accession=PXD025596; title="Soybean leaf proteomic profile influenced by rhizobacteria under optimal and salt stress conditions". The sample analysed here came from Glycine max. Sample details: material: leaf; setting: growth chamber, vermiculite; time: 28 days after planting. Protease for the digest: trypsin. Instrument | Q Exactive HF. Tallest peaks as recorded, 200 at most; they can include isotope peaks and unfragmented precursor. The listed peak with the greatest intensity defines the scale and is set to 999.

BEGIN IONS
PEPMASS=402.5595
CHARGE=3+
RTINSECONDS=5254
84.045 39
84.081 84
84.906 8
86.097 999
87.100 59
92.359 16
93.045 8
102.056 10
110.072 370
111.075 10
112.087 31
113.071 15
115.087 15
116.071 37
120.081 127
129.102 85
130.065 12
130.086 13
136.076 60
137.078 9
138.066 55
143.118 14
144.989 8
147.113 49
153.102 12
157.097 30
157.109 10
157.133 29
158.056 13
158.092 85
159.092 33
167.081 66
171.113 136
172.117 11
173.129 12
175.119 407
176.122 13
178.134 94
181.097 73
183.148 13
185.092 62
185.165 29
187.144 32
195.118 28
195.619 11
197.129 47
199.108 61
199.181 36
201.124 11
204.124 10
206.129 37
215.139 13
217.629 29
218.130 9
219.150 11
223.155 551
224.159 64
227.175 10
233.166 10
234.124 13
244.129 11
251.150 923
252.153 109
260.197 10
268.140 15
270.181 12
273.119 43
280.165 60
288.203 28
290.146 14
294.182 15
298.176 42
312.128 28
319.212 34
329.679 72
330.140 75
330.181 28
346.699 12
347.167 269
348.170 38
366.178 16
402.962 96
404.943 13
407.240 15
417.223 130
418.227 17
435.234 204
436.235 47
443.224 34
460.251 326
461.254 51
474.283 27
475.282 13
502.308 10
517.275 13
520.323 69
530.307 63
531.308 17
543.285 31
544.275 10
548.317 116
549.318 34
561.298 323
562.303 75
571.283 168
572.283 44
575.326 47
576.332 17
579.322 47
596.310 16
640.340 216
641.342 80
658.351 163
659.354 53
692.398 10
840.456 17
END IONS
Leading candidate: HLPSLPTLGDR
Conf.: very strong
Other contenders: n/a
Modifications: none
Chemical formula: C53H88N16O16
Precursor mass error: +0.2 ppm
Intensity explained: 80%
Bonds covered: 8 of 10
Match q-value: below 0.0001
Protein: Lipoxygenase (LOX9, I1KH67)
Residues: 95-105
Protein's organism: Glycine max
Labelled peaks: 86.097 imm L/I; 87.100 imm L/I isotope; 110.072 imm H; 111.075 imm H isotope; 112.087 imm R-NH3; 143.118 int LG-CO; 157.097 int PS-CO; 157.109 y1-H2O; 158.092 y1-NH3; 167.081 int PS-H2O; 171.113 int LG; 172.117 int LG isotope; 173.129 int SL-CO; 175.119 y1; 176.122 y1 isotope; 181.097 int PT-H2O; 185.092 int PS; 187.144 int TL-CO; 197.129 int TL-H2O; 199.108 int PT; 201.124 int SL; 215.139 int TL; 223.155 a2; 224.159 a2 isotope; 251.150 b2; 252.153 b2 isotope; 273.119 y2-NH3; 280.165 int LPS-H2O; 290.146 y2; 298.176 int LPS; 329.679 y6++; 330.140 y3-NH3; 330.181 y6++ isotope; 347.167 y3; 348.170 y3 isotope; 407.240 a4; 417.223 b4-H2O; 418.227 b4-H2O isotope; 435.234 b4; 436.235 b4 isotope; 443.224 y4-NH3; 460.251 y4; 461.254 y4 isotope; 520.323 a5; 530.307 b5-H2O; 531.308 b5-H2O isotope; 543.285 y5-H2O; 544.275 y5-NH3; 548.317 b5; 549.318 b5 isotope; 561.298 y5; 562.303 y5 isotope; 640.340 y6-H2O; 641.342 y6-H2O isotope; 658.351 y6; 659.354 y6 isotope; 840.456 y8-H2O